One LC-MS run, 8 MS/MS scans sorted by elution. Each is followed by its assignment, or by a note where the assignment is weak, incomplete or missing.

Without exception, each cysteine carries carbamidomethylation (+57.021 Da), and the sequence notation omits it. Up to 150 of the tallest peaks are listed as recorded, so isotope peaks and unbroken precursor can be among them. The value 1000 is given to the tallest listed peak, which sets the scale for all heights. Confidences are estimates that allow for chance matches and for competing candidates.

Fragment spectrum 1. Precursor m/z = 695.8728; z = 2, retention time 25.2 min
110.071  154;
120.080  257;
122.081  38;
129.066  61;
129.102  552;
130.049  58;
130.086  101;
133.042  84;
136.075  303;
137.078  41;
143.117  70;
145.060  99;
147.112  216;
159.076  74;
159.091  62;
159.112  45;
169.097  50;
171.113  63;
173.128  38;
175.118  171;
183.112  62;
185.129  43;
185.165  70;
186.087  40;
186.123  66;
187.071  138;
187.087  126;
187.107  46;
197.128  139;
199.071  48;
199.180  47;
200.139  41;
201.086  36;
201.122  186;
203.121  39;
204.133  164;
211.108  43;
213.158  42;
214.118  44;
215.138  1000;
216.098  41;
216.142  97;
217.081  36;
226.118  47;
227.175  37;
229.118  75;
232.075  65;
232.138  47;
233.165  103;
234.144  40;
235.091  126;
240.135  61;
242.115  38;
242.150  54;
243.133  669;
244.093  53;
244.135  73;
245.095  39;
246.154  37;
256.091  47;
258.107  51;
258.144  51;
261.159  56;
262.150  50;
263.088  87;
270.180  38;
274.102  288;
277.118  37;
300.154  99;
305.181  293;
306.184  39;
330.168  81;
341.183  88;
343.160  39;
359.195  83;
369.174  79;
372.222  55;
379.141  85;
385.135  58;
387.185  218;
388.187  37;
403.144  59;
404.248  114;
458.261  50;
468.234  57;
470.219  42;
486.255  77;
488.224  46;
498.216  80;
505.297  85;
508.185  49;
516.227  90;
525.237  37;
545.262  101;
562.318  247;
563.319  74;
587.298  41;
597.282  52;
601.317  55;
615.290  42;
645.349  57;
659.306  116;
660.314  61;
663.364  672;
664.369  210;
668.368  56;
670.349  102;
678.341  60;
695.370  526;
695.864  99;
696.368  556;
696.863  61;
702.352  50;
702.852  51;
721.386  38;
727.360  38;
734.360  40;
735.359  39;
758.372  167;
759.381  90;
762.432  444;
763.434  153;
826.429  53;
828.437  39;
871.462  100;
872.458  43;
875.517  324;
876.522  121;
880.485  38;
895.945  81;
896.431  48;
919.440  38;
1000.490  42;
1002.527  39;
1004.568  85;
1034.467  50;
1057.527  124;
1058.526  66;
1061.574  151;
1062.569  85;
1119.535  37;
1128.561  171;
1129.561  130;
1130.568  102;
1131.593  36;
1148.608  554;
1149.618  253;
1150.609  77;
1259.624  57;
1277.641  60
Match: LESGELVTGTVTGK
Chance of being right: 0.99
Close rivals: nothing close
Theoretical neutral mass: 1389.7351 Da
Backbone bonds with an ion: 13 of 13
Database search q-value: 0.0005
Observed mass: 1389.731 Da
Specificity: one end was not made by the enzyme
Labelled peaks:
* 147.112 = y1+
* 204.133 = y2+
* 305.181 = y3+
* 404.248 = y4+
* 505.297 = y5+
* 562.318 = y6+
* 663.364 = y7+
* 762.432 = y8+
* 875.517 = y9+
* 1004.568 = y10+
* 1061.574 = y11+
* 1148.608 = y12+
* 1277.641 = y13+
* 243.133 = b2+
* 330.168 = b3+
* 387.185 = b4+
* 516.227 = b5+
* 129.102 = y1-H2O+
* 130.086 = y1-NH3+
* 186.123 = y2-H2O+
* 187.107 = y2-NH3+
* 645.349 = y7-H2O+
* 1131.593 = y12-NH3+
* 369.174 = b4-H2O+
* 498.216 = b5-H2O+
* 215.138 = a2+
* 145.060 = SG internal
* 159.076 = TG internal
* 173.128 = VT-CO internal
* 183.112 = VT-H2O internal
* 185.165 = LV-CO internal
* 187.071 = GE internal
* 199.071 = ES-H2O internal
* 201.122 = VT internal
* 213.158 = LV internal
* 217.081 = ES internal
* 240.135 = VTG-H2O internal
* 256.091 = ESG-H2O internal
* 258.144 = VTG internal
* 274.102 = ESG internal
* 300.154 = GEL internal
* 403.144 = ESGE internal
* 216.142 = a2+ 13C
* 244.135 = b2+ 13C
* 306.184 = y3+ 13C
* 388.187 = b4+ 13C
* 563.319 = y6+ 13C
* 664.369 = y7+ 13C
* 763.434 = y8+ 13C
* 876.522 = y9+ 13C
* 1062.569 = y11+ 13C
* 1149.618 = y12+ 13C

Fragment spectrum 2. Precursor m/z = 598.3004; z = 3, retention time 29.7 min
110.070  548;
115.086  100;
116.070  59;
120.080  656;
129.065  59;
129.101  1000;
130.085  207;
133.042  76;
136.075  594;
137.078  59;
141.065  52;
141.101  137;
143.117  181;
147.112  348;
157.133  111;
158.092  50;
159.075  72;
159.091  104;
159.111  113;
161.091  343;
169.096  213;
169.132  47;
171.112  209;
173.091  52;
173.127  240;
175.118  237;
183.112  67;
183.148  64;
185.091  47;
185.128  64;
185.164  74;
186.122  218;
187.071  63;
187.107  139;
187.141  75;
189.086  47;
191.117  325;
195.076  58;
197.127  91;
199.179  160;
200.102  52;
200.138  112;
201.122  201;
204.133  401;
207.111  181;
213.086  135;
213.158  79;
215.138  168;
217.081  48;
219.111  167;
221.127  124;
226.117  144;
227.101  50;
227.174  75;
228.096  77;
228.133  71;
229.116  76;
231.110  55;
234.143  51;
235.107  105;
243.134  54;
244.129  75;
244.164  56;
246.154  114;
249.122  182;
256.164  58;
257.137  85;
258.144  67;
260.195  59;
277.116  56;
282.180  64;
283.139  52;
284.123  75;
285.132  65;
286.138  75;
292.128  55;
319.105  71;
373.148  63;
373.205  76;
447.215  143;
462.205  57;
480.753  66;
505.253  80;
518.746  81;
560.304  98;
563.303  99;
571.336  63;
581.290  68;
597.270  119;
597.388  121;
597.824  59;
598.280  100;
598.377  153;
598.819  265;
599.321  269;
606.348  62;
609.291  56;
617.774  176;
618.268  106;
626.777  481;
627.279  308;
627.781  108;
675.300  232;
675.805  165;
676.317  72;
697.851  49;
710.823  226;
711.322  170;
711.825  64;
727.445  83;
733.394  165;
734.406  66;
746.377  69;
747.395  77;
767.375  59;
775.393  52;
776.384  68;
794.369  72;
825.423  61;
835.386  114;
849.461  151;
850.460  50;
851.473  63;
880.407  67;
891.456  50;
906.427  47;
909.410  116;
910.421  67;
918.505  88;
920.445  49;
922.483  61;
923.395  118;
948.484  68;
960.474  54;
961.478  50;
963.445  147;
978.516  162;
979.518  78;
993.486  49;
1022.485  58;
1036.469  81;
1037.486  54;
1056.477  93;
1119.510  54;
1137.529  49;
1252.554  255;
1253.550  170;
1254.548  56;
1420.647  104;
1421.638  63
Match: YEAHHGVEITDPAIVAA
Chance of being right: 0.99
Close rivals: nothing close
Theoretical neutral mass: 1791.8792 Da
Backbone bonds with an ion: 9 of 16
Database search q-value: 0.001
Observed mass: 1791.879 Da
Specificity: one end was not made by the enzyme
Labelled peaks:
* 161.091 = y2+
* 794.369 = b7+
* 923.395 = b8+
* 462.205 = b8++
* 1036.469 = b9+
* 518.746 = b9++
* 1137.529 = b10+
* 1252.554 = b11+
* 626.777 = b11++
* 675.300 = b12++
* 1420.647 = b13+
* 710.823 = b13++
* 767.375 = b14++
* 1119.510 = b10-H2O+
* 617.774 = b11-H2O++
* 282.180 = PAI internal
* 284.123 = DPA internal
* 286.138 = GVE internal
* 110.070 = Imm-H
* 136.075 = Imm-Y
* 137.078 = Imm-Y 13C
* 627.279 = b11++ 13C
* 627.781 = b11++ 13C2
* 675.805 = b12++ 13C
* 711.322 = b13++ 13C
* 711.825 = b13++ 13C2
* 1253.550 = b11+ 13C
* 1254.548 = b11+ 13C2
* 1421.638 = b13+ 13C

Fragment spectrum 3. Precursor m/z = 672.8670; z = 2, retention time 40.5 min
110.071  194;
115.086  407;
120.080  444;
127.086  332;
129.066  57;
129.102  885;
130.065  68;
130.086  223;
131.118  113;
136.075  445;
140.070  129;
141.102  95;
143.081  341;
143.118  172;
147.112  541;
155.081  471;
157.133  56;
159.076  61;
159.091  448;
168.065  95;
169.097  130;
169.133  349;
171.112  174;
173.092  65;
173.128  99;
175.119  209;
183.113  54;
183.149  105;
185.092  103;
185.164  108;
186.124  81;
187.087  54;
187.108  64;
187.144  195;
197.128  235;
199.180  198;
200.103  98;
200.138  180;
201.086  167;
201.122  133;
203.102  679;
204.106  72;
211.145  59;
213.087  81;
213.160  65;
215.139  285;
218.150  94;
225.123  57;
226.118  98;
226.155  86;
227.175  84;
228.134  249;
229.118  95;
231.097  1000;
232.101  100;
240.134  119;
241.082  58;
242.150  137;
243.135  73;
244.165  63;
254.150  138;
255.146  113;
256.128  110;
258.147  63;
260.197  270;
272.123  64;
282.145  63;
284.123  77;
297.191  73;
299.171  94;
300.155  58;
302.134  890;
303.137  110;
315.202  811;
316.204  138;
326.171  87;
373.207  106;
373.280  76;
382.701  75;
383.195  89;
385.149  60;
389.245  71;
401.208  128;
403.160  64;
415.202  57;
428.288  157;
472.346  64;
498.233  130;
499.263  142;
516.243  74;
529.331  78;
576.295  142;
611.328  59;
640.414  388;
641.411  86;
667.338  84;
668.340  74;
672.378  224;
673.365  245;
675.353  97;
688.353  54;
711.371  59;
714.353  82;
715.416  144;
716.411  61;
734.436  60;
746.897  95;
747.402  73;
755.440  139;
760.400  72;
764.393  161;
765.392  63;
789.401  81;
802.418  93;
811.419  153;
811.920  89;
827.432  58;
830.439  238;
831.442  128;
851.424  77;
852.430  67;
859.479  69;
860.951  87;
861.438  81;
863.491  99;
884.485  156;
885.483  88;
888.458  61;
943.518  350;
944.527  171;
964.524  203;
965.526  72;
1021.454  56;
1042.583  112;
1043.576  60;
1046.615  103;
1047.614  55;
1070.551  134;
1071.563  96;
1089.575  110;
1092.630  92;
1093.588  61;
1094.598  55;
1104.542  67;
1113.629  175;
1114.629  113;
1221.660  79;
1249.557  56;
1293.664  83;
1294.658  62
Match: TEAVIDWTLPAK as its M+1 isotope
Chance of being right: 0.99
Close rivals: nothing close
Theoretical neutral mass: 1342.7133 Da
Backbone bonds with an ion: 10 of 11
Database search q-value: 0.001
Observed mass: 1343.719 Da (M+1 peak)
Labelled peaks:
* 147.112 = y1+
* 218.150 = y2+
* 315.202 = y3+
* 428.288 = y4+
* 529.331 = y5+
* 715.416 = y6+
* 830.439 = y7+
* 943.518 = y8+
* 1042.583 = y9+
* 1113.629 = y10+
* 231.097 = b2+
* 302.134 = b3+
* 129.102 = y1-H2O+
* 130.086 = y1-NH3+
* 200.138 = y2-H2O+
* 201.122 = y2-NH3+
* 297.191 = y3-H2O+
* 213.087 = b2-H2O+
* 284.123 = b3-H2O+
* 383.195 = b4-H2O+
* 203.102 = a2+
* 282.145 = EAV-H2O internal
* 300.155 = EAV internal
* 385.149 = DWT-H2O internal
* 403.160 = DWT internal
* 516.243 = IDWT internal
* 159.091 = Imm-W
* 204.106 = a2+ 13C
* 232.101 = b2+ 13C
* 303.137 = b3+ 13C
* 316.204 = y3+ 13C
* 831.442 = y7+ 13C
* 944.527 = y8+ 13C
* 1114.629 = y10+ 13C

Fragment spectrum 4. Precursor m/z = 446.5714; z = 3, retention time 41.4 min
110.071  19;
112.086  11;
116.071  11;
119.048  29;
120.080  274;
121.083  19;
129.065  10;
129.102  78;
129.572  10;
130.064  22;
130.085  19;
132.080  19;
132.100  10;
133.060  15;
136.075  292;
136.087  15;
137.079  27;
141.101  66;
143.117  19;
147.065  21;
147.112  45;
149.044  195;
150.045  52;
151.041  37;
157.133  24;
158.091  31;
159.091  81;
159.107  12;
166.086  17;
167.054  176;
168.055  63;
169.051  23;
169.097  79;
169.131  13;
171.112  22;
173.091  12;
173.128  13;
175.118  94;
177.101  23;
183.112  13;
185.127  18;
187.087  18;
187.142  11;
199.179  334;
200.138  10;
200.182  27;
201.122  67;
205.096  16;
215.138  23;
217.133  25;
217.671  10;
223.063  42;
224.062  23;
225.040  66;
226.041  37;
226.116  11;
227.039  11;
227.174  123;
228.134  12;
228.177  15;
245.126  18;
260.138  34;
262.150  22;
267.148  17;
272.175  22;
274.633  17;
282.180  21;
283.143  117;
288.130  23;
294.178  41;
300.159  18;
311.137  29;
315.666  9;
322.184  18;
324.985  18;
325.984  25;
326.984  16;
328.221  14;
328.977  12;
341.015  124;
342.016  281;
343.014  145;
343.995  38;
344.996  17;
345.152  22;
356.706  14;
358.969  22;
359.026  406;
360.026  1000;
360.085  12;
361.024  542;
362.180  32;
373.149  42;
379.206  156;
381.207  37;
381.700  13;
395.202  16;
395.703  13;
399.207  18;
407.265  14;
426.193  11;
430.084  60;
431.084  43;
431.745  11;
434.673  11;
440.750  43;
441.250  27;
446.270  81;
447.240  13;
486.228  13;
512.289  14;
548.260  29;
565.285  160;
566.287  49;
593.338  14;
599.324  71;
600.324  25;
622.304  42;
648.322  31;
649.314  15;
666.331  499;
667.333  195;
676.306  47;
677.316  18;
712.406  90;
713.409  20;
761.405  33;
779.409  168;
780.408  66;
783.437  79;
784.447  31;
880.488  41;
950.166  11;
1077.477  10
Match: YFFPALSIHSR
Chance of being right: 0.99
Close rivals: nothing close
Theoretical neutral mass: 1336.6928 Da
Backbone bonds with an ion: 9 of 10
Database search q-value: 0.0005
Observed mass: 1336.692 Da
Specificity: one end was not made by the enzyme
Labelled peaks:
* 175.118 = y1+
* 262.150 = y2+
* 399.207 = y3+
* 512.289 = y4+
* 599.324 = y5+
* 712.406 = y6+
* 356.706 = y6++
* 783.437 = y7+
* 880.488 = y8+
* 440.750 = y8++
* 311.137 = b2+
* 158.091 = y1-NH3+
* 431.745 = y8-H2O++
* 283.143 = a2+
* 110.071 = Imm-H
* 112.086 = Imm-R-NH3
* 120.080 = Imm-F
* 136.075 = Imm-Y
* 121.083 = Imm-F 13C
* 137.079 = Imm-Y 13C
* 441.250 = y8++ 13C
* 600.324 = y5+ 13C
* 713.409 = y6+ 13C
* 784.447 = y7+ 13C

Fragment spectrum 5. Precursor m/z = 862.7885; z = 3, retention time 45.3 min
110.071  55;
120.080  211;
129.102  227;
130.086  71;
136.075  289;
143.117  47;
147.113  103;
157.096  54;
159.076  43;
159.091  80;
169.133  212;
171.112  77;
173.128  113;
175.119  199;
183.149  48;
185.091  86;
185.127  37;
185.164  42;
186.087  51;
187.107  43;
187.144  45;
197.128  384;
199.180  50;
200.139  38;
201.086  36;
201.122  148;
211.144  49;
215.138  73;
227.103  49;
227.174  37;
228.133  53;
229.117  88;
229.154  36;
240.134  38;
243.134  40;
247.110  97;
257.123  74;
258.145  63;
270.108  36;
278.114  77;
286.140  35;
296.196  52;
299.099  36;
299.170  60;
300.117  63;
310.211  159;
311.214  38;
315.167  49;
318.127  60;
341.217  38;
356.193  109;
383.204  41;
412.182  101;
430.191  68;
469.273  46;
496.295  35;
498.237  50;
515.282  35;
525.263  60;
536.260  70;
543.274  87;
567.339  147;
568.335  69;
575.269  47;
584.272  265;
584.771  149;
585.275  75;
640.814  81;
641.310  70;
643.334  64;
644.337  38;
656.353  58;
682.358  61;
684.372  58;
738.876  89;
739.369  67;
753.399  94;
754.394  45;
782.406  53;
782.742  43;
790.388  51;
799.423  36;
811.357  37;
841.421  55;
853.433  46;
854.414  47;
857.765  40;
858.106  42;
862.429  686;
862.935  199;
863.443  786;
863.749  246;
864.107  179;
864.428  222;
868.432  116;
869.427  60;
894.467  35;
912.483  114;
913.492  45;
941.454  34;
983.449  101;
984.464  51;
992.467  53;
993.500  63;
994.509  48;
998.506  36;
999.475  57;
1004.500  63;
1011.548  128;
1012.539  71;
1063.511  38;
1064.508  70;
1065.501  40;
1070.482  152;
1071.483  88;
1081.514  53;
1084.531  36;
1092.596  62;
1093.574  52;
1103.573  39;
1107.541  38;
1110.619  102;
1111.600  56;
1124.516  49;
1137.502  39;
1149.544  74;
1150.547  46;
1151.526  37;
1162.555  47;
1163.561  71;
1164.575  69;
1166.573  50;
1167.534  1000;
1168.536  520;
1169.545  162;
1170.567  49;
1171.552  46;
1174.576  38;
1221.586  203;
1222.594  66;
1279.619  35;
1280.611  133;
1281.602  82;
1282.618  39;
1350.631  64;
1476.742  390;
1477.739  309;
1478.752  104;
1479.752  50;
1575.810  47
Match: LDGGSIIGQAVVPVLPSDDADALAHR
Chance of being right: 0.99
Close rivals: nothing close
Theoretical neutral mass: 2585.3449 Da
Backbone bonds with an ion: 18 of 25
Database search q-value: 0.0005
Observed mass: 2585.344 Da
Specificity: one end was not made by the enzyme
Labelled peaks:
* 175.119 = y1+
* 496.295 = y4+
* 567.339 = y5+
* 682.358 = y6+
* 753.399 = y7+
* 868.432 = y8+
* 983.449 = y9+
* 1070.482 = y10+
* 1167.534 = y11+
* 584.272 = y11++
* 1280.611 = y12+
* 640.814 = y12++
* 1476.742 = y14+
* 738.876 = y14++
* 1575.810 = y15+
* 229.117 = b2+
* 286.140 = b3+
* 430.191 = b5+
* 543.274 = b6+
* 656.353 = b7+
* 912.483 = b10+
* 1011.548 = b11+
* 1110.619 = b12+
* 1149.544 = y11-H2O+
* 575.269 = y11-H2O++
* 412.182 = b5-H2O+
* 525.263 = b6-H2O+
* 894.467 = b10-H2O+
* 1092.596 = b12-H2O+
* 1093.574 = b12-NH3+
* 201.122 = a2+
* 258.145 = a3+
* 515.282 = a6+
* 143.117 = IG-CO internal
* 157.096 = PS-CO internal
* 169.133 = VP-CO internal
* 171.112 = IG internal
* 183.149 = LP-CO internal
* 185.091 = PS internal
* 185.127 = AL internal
* 186.087 = GQ internal
* 197.128 = VP internal
* 199.180 = II-CO internal
* 211.144 = LP internal
* 227.174 = II internal
* 257.123 = GQA internal
* 296.196 = VVP internal
* 299.170 = IGQ internal
* 300.117 = PSD internal
* 310.211 = PVL internal
* 315.167 = GGSI internal
* 356.193 = GQAV internal
* 110.071 = Imm-H
* 311.214 = PVL internal 13C
* 584.771 = y11++ 13C
* 585.275 = y11++ 13C2
* 641.310 = y12++ 13C
* 913.492 = b10+ 13C
* 1071.483 = y10+ 13C
* 1150.547 = y11-H2O+ 13C
* 1168.536 = y11+ 13C
* 1169.545 = y11+ 13C2
* 1477.739 = y14+ 13C
* 1478.752 = y14+ 13C2
* 1479.752 = y14+ 13C3

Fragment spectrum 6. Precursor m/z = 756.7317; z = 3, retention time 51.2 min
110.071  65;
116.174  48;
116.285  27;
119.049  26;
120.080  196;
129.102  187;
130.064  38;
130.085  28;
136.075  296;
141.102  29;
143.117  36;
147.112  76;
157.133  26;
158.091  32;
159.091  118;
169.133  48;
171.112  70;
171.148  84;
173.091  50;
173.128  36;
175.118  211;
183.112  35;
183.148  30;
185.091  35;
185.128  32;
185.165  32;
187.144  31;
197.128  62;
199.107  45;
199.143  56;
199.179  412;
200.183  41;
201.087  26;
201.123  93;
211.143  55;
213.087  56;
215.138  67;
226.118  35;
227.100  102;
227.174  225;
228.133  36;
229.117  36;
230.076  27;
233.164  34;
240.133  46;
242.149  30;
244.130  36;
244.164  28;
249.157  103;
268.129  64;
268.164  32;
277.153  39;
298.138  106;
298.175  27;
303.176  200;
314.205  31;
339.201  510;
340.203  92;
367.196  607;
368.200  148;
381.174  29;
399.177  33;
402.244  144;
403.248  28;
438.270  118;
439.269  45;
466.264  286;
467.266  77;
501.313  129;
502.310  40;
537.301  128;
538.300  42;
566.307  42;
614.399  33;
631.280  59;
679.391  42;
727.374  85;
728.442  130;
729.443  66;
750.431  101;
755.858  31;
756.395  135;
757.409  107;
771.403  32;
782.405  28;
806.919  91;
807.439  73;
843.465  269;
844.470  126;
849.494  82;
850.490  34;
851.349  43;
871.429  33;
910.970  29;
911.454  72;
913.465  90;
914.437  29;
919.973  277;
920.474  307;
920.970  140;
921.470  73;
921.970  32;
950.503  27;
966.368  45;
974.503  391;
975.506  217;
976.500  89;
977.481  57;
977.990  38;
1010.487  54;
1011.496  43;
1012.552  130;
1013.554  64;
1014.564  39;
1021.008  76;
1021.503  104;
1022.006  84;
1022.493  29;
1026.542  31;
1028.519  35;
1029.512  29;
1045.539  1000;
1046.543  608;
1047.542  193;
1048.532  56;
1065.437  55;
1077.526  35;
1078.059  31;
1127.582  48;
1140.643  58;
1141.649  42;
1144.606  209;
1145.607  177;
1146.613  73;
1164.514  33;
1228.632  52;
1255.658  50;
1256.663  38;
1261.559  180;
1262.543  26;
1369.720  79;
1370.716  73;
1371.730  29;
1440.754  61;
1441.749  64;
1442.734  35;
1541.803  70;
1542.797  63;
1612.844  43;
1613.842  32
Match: ILSDPEATANDKYVALMFLR as its M+1 isotope
Chance of being right: 0.99
Close rivals: nothing close
Theoretical neutral mass: 2266.1668 Da
Backbone bonds with an ion: 17 of 19
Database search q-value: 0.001
Observed mass: 2267.173 Da (M+1 peak)
Labelled peaks:
* 175.118 = y1+
* 566.307 = y4+
* 679.391 = y5+
* 750.431 = y6+
* 849.494 = y7+
* 1012.552 = y8+
* 1140.643 = y9+
* 1255.658 = y10+
* 1369.720 = y11+
* 1440.754 = y12+
* 1541.803 = y13+
* 771.403 = y13++
* 1612.844 = y14+
* 806.919 = y14++
* 871.429 = y15++
* 919.973 = y16++
* 977.481 = y17++
* 1021.008 = y18++
* 1077.526 = y19++
* 227.174 = b2+
* 314.205 = b3+
* 158.091 = y1-NH3+
* 910.970 = y16-H2O++
* 911.454 = y16-NH3++
* 199.179 = a2+
* 756.395 = precursor+++
* 226.118 = ATA-H2O internal
* 244.130 = ATA internal
* 298.138 = PEA internal
* 120.080 = Imm-F
* 136.075 = Imm-Y
* 200.183 = a2+ 13C
* 920.474 = y16++ 13C
* 920.970 = y16++ 13C2
* 921.470 = y16++ 13C3
* 977.990 = y17++ 13C
* 1013.554 = y8+ 13C
* 1014.564 = y8+ 13C2
* 1021.503 = y18++ 13C
* 1022.006 = y18++ 13C2
* 1141.649 = y9+ 13C
* 1256.663 = y10+ 13C
* 1370.716 = y11+ 13C
* 1371.730 = y11+ 13C2
* 1441.749 = y12+ 13C
* 1542.797 = y13+ 13C
* 1613.842 = y14+ 13C

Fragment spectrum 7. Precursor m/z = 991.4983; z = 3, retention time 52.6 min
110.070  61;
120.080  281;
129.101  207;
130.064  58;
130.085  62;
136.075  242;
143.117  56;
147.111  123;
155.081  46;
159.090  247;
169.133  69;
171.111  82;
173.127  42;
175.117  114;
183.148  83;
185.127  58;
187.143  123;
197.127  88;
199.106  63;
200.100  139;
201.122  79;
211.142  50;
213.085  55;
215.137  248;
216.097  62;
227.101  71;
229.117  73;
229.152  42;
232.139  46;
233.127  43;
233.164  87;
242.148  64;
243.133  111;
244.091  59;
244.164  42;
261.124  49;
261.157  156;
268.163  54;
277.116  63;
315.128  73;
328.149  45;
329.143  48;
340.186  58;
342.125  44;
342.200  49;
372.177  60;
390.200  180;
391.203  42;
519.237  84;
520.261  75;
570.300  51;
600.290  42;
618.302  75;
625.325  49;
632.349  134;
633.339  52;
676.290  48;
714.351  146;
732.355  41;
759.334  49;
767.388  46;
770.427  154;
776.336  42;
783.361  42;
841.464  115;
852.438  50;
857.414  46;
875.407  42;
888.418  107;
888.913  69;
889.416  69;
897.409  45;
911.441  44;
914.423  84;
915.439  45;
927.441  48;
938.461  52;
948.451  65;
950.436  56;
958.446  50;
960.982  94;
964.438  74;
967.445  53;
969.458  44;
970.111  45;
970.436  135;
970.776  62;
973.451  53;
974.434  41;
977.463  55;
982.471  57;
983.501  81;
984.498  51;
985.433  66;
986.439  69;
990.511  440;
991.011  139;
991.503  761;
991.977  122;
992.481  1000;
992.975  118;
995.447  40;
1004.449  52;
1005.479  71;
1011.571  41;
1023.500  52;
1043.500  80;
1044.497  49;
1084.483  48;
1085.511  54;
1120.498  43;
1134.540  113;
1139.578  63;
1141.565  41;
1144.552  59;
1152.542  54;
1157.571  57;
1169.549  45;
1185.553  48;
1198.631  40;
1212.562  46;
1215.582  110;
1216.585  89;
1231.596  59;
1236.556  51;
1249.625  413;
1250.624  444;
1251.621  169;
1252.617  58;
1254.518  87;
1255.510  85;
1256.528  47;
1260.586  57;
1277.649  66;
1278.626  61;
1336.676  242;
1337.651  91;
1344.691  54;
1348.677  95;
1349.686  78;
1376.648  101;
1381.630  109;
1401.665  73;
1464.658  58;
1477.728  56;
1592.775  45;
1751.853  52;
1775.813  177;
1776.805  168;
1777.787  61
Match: AQEMDPELAVDGELQFDAAVAPEVAQVK as its M+2 isotope
Chance of being right: 0.40
Close rivals: nothing close
Observed mass: 2971.473 Da (M+2 peak)
Labelled peaks:
* 147.111 = y1+
* 770.427 = y7+
* 841.464 = y8+
* 1011.571 = y10+
* 1344.691 = y13+
* 200.100 = b2+
* 329.143 = b3+
* 985.433 = b9+
* 1084.483 = b10+
* 1256.528 = b12+
* 129.101 = y1-H2O+
* 130.085 = y1-NH3+
* 229.152 = y2-NH3+
* 1141.565 = y22-NH3++
* 120.080 = Imm-F
* 986.439 = b9+ 13C

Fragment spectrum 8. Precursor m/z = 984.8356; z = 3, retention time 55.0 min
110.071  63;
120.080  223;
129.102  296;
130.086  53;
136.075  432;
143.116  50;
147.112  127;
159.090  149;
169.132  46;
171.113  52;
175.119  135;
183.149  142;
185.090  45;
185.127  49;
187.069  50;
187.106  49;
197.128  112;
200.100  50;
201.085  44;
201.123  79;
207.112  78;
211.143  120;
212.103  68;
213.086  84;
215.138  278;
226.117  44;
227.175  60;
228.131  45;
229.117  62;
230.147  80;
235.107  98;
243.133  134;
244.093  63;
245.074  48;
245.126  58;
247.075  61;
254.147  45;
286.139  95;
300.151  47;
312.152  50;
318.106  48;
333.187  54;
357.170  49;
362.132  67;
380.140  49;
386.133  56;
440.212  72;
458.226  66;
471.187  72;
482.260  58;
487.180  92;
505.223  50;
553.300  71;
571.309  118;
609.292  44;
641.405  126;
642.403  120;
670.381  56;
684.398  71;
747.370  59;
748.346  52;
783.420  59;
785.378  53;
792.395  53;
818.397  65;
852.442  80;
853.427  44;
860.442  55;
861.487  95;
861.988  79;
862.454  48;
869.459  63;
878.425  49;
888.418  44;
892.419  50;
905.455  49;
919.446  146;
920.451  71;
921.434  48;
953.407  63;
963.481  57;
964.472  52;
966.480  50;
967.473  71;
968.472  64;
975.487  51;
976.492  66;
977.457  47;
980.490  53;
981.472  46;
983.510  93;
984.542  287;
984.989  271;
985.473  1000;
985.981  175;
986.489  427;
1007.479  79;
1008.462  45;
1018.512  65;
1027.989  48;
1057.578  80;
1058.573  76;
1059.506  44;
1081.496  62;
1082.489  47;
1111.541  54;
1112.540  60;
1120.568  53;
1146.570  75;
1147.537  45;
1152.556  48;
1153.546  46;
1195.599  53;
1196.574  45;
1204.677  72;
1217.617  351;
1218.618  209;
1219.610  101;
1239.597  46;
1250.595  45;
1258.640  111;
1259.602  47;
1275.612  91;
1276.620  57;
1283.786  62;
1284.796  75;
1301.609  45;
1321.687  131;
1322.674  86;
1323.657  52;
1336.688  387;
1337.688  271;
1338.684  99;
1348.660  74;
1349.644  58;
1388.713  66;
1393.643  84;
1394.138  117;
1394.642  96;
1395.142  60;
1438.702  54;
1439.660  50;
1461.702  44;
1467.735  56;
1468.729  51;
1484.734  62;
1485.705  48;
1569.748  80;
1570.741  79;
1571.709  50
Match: VADKAEALANPDVQAAIEQVTAELGDTGR
Chance of being right: 0.85
Close rivals: nothing close
Theoretical neutral mass: 2951.4836 Da
Backbone bonds with an ion: 10 of 28
Observed mass: 2951.485 Da
Labelled peaks:
* 175.119 = y1+
* 333.187 = y3+
* 818.397 = y8+
* 919.446 = y9+
* 1018.512 = y10+
* 1146.570 = y11+
* 1275.612 = y12+
* 171.113 = b2+
* 286.139 = b3+
* 1195.599 = b12+
* 976.492 = y19-H2O++
* 852.442 = b9-NH3+
* 966.480 = b10-NH3+
* 143.116 = a2+
* 920.451 = y9+ 13C
* 1276.620 = y12+ 13C

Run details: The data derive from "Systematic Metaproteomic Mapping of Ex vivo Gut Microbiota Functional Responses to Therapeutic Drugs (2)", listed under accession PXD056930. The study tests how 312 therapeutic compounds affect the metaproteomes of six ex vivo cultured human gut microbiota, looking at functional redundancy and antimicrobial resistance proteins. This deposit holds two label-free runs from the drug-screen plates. Recorded for this sample: organism: human gut metagenome; material: feces (ex vivo cultured gut microbiota). The proteins were cleaved with trypsin. Fragment spectra were generated by HCD and measured on Orbitrap Exploris 480.